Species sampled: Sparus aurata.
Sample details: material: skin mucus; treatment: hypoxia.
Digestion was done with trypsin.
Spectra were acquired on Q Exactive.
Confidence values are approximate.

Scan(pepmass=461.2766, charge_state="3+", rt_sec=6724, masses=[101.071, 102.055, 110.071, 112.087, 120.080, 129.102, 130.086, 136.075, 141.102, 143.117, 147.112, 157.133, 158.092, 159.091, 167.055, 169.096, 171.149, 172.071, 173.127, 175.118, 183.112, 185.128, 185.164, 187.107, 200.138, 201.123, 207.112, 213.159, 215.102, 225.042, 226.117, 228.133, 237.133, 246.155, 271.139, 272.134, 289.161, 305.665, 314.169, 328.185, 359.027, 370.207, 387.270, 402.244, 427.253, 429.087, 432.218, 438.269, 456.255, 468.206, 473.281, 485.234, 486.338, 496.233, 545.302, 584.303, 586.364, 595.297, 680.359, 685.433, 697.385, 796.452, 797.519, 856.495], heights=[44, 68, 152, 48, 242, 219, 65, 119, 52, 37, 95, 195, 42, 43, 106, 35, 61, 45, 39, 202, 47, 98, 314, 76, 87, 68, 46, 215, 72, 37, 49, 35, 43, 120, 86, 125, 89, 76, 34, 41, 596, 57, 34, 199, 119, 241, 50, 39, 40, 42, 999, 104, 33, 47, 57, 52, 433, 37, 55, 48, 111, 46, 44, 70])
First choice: VLVDVGNVIAINR (very high)
Molecular formula: C61H108N18O18
Calculated mass: 1380.8089 Da
Mass error: -0.7 ppm
Bonds covered: 9 of 12
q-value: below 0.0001
Species: Sparus aurata
Measured neutral mass: 1380.808 Da
Residues the ladder does not order: V1-L2, V3-D4, G6-N7
Annotation: imm(R-NH3) (112.087), int. IA-CO (157.133), y1-NH3 (158.092), int. GN (172.071), y1 (175.118), int. IA (185.128), a2 (185.164), int. VD-CO (187.107), int. IN-CO (200.138), b2 (213.159), int. VD (215.102), int. IN (228.133), int. VGN (271.139), y2-NH3 (272.134), y2 (289.161), int. VDV (314.169), int. LVD (328.185), int. VGNV (370.207), y3 (402.244), b4 (427.253), y4-NH3 (456.255), y4 (473.281), y5 (586.364), b7-NH3 (680.359), y6 (685.433), b7 (697.385), b8 (796.452), y8 (856.495)